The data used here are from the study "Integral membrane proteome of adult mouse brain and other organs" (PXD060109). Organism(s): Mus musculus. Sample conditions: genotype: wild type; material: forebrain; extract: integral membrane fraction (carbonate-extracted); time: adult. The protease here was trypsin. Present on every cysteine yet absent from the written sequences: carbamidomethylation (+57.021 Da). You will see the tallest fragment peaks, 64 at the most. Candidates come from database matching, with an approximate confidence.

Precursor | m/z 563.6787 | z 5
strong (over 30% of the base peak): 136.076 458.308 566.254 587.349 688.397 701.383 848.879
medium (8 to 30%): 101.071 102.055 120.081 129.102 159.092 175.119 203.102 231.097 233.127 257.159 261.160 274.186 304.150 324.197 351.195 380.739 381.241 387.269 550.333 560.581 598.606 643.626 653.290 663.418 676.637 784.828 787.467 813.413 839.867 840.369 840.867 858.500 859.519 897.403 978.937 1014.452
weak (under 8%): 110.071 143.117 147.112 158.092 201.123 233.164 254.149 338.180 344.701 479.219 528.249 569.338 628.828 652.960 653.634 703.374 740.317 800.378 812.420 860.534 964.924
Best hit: KGYFEDRRPSANCDPYAVTEAIVR, good
Molecular formula: C122H188N36O39S | Explained intensity: 69% | Bonds covered: 11 of 23 | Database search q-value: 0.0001 | Measured neutral mass: 2813.357 Da | Order not fixed by the main ion series: K1-D6, R7-D14
Peak identities:
imm E 102.055
imm F 120.081
imm Y 136.076
y_1-NH3 158.092
y_1 175.119
int. TE-CO 203.102
int. TE 231.097
y_2-NH3 257.159
y_2 274.186
b_5-H2O++ 304.150
y_6++ 344.701
y_3 387.269
y_4 458.308
b_14+++ 566.254
y_5-H2O 569.338
y_5 587.349
b_15+++ 598.606
b_16+++ 652.960
b_16+++ isotope 653.290
b_17+++ 676.637
y_6 688.397
b_6 740.317
y_7 787.467
b_14-H2O++ 839.867
b_14-NH3++ 840.369
b_14-NH3++ isotope 840.867
b_14++ 848.879
y_8 858.500
b_15++ 897.403
b_16++ 978.937
b_17++ 1014.452
Further peaks fit a co-eluting peptide: ISHLVLPVQPENTLK, 3+, precursor 563.33. Ions: y_1 147.112, b_2 201.123, b_3 338.180, b_5 550.333, b_6 663.418, y_6 701.383